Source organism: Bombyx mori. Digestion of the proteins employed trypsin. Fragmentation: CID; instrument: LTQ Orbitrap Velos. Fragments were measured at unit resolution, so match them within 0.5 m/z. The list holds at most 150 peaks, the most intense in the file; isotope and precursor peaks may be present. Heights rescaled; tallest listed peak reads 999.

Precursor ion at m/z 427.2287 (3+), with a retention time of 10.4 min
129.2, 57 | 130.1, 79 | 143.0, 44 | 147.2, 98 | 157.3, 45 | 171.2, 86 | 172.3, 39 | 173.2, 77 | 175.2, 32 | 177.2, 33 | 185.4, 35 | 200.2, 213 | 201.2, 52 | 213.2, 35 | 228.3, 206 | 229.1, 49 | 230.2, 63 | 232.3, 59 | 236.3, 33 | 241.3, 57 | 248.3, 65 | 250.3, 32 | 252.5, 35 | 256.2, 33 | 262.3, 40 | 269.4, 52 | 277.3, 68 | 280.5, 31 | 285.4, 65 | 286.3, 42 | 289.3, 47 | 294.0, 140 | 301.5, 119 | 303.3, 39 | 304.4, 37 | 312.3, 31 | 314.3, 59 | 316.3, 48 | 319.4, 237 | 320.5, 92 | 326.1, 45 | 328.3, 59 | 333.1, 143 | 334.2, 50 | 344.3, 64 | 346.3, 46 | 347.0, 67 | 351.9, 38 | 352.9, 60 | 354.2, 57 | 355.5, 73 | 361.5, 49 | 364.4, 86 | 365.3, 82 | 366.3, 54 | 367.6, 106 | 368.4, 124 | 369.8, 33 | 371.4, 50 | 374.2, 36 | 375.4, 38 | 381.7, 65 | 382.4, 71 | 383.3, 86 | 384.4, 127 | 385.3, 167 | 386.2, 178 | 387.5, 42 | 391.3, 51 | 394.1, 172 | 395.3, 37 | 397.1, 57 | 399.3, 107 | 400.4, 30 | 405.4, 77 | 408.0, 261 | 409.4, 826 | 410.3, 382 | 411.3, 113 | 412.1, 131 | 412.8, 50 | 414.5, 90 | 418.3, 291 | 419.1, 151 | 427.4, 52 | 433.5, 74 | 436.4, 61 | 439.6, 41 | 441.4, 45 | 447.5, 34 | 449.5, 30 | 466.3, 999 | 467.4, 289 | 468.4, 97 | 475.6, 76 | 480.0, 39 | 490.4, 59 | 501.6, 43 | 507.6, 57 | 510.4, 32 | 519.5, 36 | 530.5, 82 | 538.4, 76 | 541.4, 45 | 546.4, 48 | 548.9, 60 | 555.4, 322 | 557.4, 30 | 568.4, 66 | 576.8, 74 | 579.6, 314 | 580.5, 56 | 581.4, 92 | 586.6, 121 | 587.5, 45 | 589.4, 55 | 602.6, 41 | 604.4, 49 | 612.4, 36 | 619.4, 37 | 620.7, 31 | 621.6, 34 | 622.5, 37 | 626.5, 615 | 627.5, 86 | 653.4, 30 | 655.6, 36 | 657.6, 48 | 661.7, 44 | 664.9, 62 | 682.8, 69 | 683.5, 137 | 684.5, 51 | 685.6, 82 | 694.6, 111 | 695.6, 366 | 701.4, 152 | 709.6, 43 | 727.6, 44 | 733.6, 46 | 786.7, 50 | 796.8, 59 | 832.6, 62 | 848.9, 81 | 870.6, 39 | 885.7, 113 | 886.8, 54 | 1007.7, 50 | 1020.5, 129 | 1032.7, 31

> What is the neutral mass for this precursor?
(m/z − 1.00728) × 3 = 1278.664 Da.

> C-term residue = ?
K = lysine.

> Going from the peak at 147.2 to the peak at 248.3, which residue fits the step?
Gap 101.1: threonine (T), residue mass 101.0.

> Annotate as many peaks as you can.
147.2  y1
248.3  y2
319.4  y3
466.3  y4
579.6  y5
694.6  y6
414.5  b3
586.6  b5
294.0  b5++
701.4  b6
408.0  b7++
1032.7  b9
683.5  b6-H2O
467.4  y4 13C
580.5  y5 13C
587.5  b5 13C
684.5  b6-H2O 13C

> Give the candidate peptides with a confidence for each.
  RKEGDDIFATK, confident, 99%

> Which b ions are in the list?
b3, b5, b6, b7 and b9.

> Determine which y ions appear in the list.
y1, y2, y3, y4, y5 and y6.

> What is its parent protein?
Large ribosomal subunit protein eL6 (A0A8R2C754), residues 208 to 218 (other genes whose proteins hold it: 1).